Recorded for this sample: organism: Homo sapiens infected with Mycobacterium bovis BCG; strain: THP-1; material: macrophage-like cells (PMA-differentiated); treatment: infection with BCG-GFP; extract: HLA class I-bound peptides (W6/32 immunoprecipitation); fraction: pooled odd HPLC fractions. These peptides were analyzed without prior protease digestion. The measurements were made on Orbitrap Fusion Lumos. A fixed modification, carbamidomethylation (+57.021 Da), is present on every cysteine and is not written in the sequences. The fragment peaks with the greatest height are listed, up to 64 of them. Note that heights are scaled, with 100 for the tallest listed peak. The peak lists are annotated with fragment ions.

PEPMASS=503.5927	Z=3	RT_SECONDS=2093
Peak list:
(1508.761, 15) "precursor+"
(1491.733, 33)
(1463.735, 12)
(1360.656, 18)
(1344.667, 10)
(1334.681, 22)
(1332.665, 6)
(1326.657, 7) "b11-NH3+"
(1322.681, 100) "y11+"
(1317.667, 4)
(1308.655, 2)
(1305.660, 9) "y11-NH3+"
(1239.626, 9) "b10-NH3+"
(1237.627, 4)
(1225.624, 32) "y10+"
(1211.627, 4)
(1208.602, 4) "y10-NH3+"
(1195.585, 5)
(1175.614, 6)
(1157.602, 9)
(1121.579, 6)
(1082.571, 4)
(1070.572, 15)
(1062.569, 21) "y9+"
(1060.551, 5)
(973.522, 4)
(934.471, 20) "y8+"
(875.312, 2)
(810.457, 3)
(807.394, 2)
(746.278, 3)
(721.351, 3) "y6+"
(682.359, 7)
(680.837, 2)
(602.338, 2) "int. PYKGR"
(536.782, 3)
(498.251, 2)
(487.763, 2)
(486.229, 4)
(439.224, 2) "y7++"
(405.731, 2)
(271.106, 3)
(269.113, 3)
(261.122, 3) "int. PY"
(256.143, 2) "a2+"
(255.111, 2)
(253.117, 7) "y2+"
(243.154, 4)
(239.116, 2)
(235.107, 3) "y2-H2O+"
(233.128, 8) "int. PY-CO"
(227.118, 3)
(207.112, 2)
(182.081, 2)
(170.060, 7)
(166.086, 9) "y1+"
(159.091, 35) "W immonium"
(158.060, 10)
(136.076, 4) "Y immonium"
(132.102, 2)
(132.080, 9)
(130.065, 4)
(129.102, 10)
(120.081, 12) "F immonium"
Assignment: WPYKGRPENKSF
Match probability: 99%
PTMs: none; Molecular formula: C71H101N19O18; Intensity explained: 54%; Backbone bonds with an ion: 8 of 11; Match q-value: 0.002; From protein: Deoxynucleoside triphosphate triphosphohydrolase SAMHD1 (SAMHD1, Q9Y3Z3)